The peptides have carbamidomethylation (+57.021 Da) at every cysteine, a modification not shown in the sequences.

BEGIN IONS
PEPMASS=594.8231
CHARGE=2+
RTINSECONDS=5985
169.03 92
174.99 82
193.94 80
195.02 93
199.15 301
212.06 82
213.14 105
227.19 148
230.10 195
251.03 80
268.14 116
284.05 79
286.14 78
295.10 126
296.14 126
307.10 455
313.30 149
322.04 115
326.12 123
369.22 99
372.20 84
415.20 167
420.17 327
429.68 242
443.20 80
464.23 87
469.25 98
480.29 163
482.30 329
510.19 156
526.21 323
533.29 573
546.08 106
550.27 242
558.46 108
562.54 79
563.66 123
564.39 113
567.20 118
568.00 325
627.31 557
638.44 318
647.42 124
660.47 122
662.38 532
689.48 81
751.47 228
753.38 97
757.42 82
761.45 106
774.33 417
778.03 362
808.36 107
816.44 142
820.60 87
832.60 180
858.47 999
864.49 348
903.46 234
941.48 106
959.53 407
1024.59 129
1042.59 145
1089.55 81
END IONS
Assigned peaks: y2 307.10, y3 420.17, y4 533.29, y5 662.38, y6 761.45, y7 858.47, y7^2 429.68, y8 959.53, y8^2 480.29, b2 230.10, y8-18 941.48, b2-18 212.06, b2-17 213.14, b5-17 510.19, b7-18 751.47, b8-18 864.49, b9-18 1024.59, b9 or y9-18 1042.59
Call: QTTPVELLCK
Assignment confidence: near certain
Lower-ranked matches: none close
Elemental formula: C51H89N13O17S | Calculated monoisotopic mass: 1187.6220 Da | Mass error: +8.1 ppm | Cleavages seen: 7 of 9 | Measured neutral mass: 1187.632 Da | Order not shown by the fragments: Q1-T2, C9-K10

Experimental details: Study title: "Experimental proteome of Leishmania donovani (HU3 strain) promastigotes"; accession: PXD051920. Sample origin: Leishmania donovani. Conditions of this sample: strain: HU3; material: promastigote cells; time: mid-logarithmic growth phase; medium: RPMI with 10% fetal bovine serum and hemin. Proteins were subjected to digestion with trypsin. These spectra were measured on LTQ Orbitrap Velos. Expect fragment mass errors of up to 0.5 m/z.